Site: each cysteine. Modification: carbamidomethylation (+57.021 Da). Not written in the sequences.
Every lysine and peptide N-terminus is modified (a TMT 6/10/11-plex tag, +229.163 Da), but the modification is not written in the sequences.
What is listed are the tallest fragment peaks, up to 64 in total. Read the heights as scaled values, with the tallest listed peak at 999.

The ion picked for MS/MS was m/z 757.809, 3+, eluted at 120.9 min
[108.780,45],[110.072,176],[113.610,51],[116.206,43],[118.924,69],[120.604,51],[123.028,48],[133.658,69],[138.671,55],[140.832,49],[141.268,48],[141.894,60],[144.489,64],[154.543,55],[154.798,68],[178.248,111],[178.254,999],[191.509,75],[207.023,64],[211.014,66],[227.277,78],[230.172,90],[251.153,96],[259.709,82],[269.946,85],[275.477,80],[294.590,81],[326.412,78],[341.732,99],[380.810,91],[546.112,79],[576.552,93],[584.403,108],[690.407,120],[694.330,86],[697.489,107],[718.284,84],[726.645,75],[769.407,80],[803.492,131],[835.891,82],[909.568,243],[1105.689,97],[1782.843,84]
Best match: IIQLPDPVLHLIQEGK [0.90]
Mods: only the fixed ones
Elemental formula: C100[13C]8H181N23[15N]2O27
Matched intensity: 23%
Backbone bonds with an ion: 6 of 15
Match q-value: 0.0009
Protein: ParB-like partition protein (Dhaf_4953, B8G0K9)
Residues: 160-175
Species: Desulfitobacterium hafniense
Neutral mass: 2270.405 Da
Residues whose order the peaks leave open: I1-Q3, P5-D6, P7-V8, L9-L11, Q13-K16
Explained peaks: imm(H) (110.07), whole tag (230.17), b3 (584.40), y4 (690.41), b4 (697.49), y5 (803.49), b6 (909.57), b8 (1105.69)

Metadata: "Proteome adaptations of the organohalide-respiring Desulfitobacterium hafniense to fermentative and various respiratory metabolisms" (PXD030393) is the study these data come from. The sample originates from Desulfitobacterium hafniense DCB-2. The peptides result from digestion with trypsin. The measurements used Orbitrap Fusion Lumos as the mass spectrometer and HCD for fragmentation.